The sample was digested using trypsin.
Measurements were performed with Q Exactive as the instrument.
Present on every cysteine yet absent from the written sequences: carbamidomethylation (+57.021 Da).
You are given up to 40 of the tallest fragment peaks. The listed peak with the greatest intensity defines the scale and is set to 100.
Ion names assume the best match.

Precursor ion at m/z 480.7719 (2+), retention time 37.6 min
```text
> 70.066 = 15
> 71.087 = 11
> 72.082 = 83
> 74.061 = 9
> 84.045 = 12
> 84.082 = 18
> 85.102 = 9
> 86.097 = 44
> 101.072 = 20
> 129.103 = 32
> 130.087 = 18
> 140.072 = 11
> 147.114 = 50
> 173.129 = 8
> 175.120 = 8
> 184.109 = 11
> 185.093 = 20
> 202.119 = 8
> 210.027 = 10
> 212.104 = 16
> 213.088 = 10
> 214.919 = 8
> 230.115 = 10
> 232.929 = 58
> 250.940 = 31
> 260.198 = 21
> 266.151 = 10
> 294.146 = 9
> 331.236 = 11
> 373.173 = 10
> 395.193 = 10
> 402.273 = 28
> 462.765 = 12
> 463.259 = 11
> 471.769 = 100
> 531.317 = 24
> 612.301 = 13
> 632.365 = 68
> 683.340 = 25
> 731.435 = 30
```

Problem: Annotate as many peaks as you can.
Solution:
y1 147.114
y2 260.198
y3 331.236
y4 402.273
y5 531.317
y6 632.365
y7 731.435
b2 230.115
y1-H2O 129.103
y1-NH3 130.087
b2-H2O 212.104
b2-NH3 213.088
b6-H2O 612.301
b7-H2O 683.340
a1 101.072
a2 202.119
precursor-H2O++ 471.769
int(TEAA) 373.173
imm V 72.082
imm T 74.061
imm E-H2O 84.045
imm K-NH3 84.082
imm L/I 86.097

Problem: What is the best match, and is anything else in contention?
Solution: QTVTEAALK
Chance of being right: 0.90
Alternative assignments: QTVTEAAIK 0.10

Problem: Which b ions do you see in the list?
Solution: b2.

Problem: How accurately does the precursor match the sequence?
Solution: With a calculated m/z of 480.7717, the error comes to +0.5 ppm.

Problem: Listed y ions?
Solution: y1, y2, y3, y4, y5, y6 and y7.

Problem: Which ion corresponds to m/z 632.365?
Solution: Peak at m/z 632.365, assigned y6: the last 6 residues (TEAALK), charge 1+.